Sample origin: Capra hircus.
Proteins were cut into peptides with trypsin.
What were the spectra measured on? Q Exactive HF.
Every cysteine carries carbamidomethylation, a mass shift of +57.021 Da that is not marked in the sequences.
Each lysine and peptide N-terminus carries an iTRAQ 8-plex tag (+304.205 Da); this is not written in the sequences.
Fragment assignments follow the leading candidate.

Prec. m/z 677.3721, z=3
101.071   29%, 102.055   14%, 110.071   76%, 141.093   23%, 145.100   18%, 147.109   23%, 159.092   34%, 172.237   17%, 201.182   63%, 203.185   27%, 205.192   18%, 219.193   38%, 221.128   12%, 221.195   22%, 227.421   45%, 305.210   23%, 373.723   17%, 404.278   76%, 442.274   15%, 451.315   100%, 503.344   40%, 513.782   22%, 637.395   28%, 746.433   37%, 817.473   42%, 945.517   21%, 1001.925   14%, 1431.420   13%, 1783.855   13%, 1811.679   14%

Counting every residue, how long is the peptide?
A total of 12 residues.

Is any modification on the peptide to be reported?
No.

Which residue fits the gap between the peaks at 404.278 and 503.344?
The gap comes to 99.066. The residue that fits is valine (V), residue mass 99.068.

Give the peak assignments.
101.07 (Q immonium), 102.06 (E immonium), 159.09 (W immonium), 305.21 (tag ion), 404.28 (b1+), 451.32 (y1+), 503.34 (b2+), 637.40 (y2+), 746.43 (b4+), 817.47 (b5+), 945.52 (b6+)

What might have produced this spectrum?
VVQDAQTFAEWK
Probability correct: 99%

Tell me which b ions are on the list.
b1, b2, b4, b5 and b6.

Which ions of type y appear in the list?
y1 and y2.